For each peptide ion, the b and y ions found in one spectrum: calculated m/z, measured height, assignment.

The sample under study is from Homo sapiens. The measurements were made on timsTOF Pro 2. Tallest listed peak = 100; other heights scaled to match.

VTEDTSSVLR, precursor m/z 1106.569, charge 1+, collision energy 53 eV
561.336	77	y5
662.383	44	y6
720.305	32	b7
777.410	100	y7
932.457	53	b9

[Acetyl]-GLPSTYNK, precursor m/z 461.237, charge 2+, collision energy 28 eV
310.176	32	b3
498.256	28	b5
525.267	32	y4
612.299	54	y5
661.319	26	b6
709.352	100	y6
775.362	19	b7
822.436	5	y7

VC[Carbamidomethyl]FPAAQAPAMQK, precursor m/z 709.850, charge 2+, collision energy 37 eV
260.106	70	b2
407.175	100	b3
477.249	43	y4
574.302	63	y5
645.339	49	y6
646.302	60	b6
773.397	63	y7
774.360	68	b7
844.435	83	y8
845.397	53	b8
915.472	46	y9
1012.524	63	y10
1159.593	48	y11

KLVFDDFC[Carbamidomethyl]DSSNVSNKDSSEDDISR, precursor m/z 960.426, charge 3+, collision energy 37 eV
341.255	59	b3
488.323	64	b4
603.350	52	b5
718.377	56	b6
865.445	41	b7
908.396	46	y8
1007.916	69	y18 2+
1023.423	18	y9
1138.964	63	y20 2+
1196.478	100	y21 2+
1253.022	42	b22 2+
1352.592	35	y12

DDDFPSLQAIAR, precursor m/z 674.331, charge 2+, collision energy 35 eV
231.061	14	b2
246.156	19	y2
346.088	25	b3
359.240	13	y3
430.277	14	y4
493.157	16	b4
558.336	13	y5
590.209	10	b5
671.420	8	y6
758.452	13	y7
790.325	13	b7
855.505	100	y8
989.421	4	b9
1002.573	8	y9

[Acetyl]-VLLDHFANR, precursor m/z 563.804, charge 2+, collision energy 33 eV
255.170	48	b2
360.199	29	y3
368.254	34	b3
507.267	100	y4
620.340	46	b5
644.326	53	y5
759.353	43	y6
767.409	34	b6
838.446	27	b7
872.437	29	y7
952.489	28	b8

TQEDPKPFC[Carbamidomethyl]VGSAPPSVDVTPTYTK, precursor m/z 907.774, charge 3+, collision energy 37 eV
359.156	69	b3
474.183	59	b4
552.245	94	b9 2+
609.324	64	y5
630.290	46	b11 2+
652.840	100	y12 2+
699.331	33	b6
709.324	64	b13 2+
710.372	61	y6
809.440	39	y7
889.935	51	y17 2+
943.452	39	b8
1023.536	45	y9
1105.525	10	b21 2+
1304.673	42	y12